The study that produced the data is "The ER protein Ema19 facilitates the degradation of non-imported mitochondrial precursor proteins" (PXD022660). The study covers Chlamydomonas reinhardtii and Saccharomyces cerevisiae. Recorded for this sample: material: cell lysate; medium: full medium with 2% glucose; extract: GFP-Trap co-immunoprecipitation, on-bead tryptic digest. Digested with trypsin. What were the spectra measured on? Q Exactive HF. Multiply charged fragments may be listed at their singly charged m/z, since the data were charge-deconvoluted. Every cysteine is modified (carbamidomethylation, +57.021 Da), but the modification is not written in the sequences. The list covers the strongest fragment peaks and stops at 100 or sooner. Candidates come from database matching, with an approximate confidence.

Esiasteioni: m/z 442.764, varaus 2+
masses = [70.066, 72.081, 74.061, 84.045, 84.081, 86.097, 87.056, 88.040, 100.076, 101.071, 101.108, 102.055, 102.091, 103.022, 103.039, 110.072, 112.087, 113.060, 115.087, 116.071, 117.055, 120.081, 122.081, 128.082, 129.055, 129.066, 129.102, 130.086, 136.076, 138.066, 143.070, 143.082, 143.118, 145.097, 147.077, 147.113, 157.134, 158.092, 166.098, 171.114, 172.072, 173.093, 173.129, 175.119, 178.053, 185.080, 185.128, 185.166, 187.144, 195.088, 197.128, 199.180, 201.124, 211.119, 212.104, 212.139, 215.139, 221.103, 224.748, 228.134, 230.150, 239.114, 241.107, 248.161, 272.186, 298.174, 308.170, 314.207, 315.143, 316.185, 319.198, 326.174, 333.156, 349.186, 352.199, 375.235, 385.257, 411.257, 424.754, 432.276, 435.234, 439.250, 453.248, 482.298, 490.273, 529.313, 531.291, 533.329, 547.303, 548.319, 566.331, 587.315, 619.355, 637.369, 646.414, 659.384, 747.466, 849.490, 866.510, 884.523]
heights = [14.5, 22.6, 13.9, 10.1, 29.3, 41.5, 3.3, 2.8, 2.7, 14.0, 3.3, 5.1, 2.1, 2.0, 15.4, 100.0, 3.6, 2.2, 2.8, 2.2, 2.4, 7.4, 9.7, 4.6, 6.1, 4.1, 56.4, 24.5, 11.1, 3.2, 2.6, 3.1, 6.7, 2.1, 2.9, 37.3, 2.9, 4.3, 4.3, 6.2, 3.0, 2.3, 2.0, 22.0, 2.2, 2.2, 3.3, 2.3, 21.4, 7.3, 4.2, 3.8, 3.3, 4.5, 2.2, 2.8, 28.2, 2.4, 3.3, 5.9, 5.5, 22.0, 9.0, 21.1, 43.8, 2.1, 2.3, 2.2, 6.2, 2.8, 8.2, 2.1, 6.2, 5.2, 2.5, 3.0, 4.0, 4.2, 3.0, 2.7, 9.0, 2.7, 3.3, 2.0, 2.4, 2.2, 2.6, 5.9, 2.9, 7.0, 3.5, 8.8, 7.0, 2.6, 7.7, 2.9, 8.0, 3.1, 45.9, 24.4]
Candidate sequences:
- HTITLATK [confident, 99%]
Mods: none
Formula: C39H69N11O12
Calculated mass: 883.5127 Da
Matched intensity: 49%
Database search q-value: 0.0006
Order taken from the database: none
Matched peaks: immonium T at 74.061; immonium K-NH3 at 84.081; immonium L/I at 86.097; immonium K at 101.108; immonium H at 110.072; y1-H2O at 129.102; y1-NH3 at 130.086; y1 at 147.113; a2 at 211.119; b2-H2O at 221.103; y2-H2O at 230.150; b2 at 239.114; y2 at 248.161; internal-TIT-H2O at 298.174; internal-TIT at 316.185; y3 at 319.198; b3 at 352.199; y4 at 432.276; b4-H2O at 435.234; b4 at 453.248; y5 at 533.329; b5-H2O at 548.319; b5 at 566.331; b6-H2O at 619.355; b6 at 637.369; y6 at 646.414; y7 at 747.466; prec at 884.523